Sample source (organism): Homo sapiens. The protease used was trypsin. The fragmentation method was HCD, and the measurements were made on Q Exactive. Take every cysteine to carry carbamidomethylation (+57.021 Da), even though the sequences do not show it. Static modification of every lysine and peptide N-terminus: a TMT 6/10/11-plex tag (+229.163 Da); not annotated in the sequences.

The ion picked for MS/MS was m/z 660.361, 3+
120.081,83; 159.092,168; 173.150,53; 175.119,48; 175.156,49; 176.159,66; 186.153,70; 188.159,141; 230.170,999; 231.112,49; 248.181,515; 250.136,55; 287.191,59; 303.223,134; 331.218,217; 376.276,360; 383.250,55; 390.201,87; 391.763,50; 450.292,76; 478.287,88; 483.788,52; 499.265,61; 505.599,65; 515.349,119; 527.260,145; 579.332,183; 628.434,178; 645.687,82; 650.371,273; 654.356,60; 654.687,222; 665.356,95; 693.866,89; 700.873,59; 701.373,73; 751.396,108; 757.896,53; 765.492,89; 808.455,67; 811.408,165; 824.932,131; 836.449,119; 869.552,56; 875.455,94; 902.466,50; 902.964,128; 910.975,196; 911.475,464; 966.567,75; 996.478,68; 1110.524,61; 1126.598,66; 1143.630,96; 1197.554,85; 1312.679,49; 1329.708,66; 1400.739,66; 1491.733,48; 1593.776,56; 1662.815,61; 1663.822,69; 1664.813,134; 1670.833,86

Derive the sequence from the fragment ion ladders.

A neutral mass of 1978.061 Da follows from the precursor at m/z 660.361 with charge 3+.

Reading from the C-terminal end, the y series starts at water plus a proton (19.018):
y1 376.276: +357.258 = K(+229.16)
y? 869.552: +493.276 = residues not identified by this step
y? 1143.630: +274.078 = maybe C(+57.02) + N; order not shown
y? 1329.708: +186.078 = W
y? 1400.739: +71.031 = A
Final y -> MH+: 578.33 = residues not identified by this step

b series, read from the N-terminus, starting from a proton (1.007):
b1 331.218: +330.211 = T with the terminal +229.16
b2 478.287: +147.069 = F
b3 579.332: +101.045 = T
b4 650.371: +71.039 = A
b5 836.449: +186.078 = W
b6 996.478: +160.029 = C(+57.02)
b7 1110.524: +114.046 = N
b8 1197.554: +87.030 = S

Between the cleavages of b 1197.554 and y 376.276, by the precursor mass: 406.25 = residues not identified by this step

Combined: TFTAWCNS[gap 406.25]K. These steps give only the mass of each gap.

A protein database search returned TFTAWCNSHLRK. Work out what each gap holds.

HLR accounts for the 406.25 gap (calc. 406.244).
The whole peptide comes to 1978.061 Da, against 1978.061 measured.

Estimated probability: 99%
Assignments:
376.276,y1
391.763,y4++
869.552,y5
1143.630,y7
1329.708,y8
665.356,y8++
1400.739,y9
700.873,y9++
751.396,y10++
824.932,y11++
331.218,b1
478.287,b2
579.332,b3
650.371,b4
836.449,b5
996.478,b6
1110.524,b7
1197.554,b8
515.349,y2-NH3
628.434,y3-NH3
765.492,y4-NH3
383.250,y4-NH3++
966.567,y6-NH3
483.788,y6-NH3++
1126.598,y7-NH3
1312.679,y8-NH3
303.223,a1
450.292,a2
808.455,a5
654.356,precursor-H2O+++
654.687,precursor-NH3+++
120.081,imm. F
159.092,imm. W
230.170,whole tag
701.373,y9++ iso1